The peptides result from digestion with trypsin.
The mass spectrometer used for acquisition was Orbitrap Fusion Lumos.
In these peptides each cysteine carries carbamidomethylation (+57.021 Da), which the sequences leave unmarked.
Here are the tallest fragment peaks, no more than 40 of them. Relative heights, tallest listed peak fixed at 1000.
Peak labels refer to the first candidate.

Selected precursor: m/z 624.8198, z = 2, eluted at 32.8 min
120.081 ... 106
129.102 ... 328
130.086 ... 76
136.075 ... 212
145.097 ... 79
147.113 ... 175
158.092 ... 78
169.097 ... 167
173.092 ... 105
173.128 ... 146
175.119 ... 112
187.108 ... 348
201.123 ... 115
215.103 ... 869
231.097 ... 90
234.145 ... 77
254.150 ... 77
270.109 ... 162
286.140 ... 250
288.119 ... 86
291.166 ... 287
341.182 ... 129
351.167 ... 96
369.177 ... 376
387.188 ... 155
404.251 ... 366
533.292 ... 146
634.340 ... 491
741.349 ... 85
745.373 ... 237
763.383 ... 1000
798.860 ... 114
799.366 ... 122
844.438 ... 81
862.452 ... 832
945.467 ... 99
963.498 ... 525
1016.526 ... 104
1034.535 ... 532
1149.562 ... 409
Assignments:
* 147.113 = y1
* 234.145 = y2
* 291.166 = y3
* 404.251 = y4
* 533.292 = y5
* 634.340 = y6
* 763.383 = y7
* 862.452 = y8
* 963.498 = y9
* 1034.535 = y10
* 1149.562 = y11
* 215.103 = b2
* 286.140 = b3
* 387.188 = b4
* 129.102 = y1-H2O
* 130.086 = y1-NH3
* 745.373 = y7-H2O
* 844.438 = y8-H2O
* 1016.526 = y10-H2O
* 369.177 = b4-H2O
* 187.108 = a2
* 145.097 = int. AT-CO
* 173.092 = int. AT
* 173.128 = int. TV-CO
* 201.123 = int. TV
* 231.097 = int. ET
* 270.109 = int. DAT-H2O
* 288.119 = int. DAT
Peptide matches:
1. VDATVETELGSK	99%
Modified residues: none | Chemical formula: C52H89N13O22 | Monoisotopic mass: 1247.6245 Da | Mass error: +0.4 ppm | Matched intensity: 86% | Cleavages seen: 11 of 11 | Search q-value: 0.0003 | Observed mass: 1247.625 Da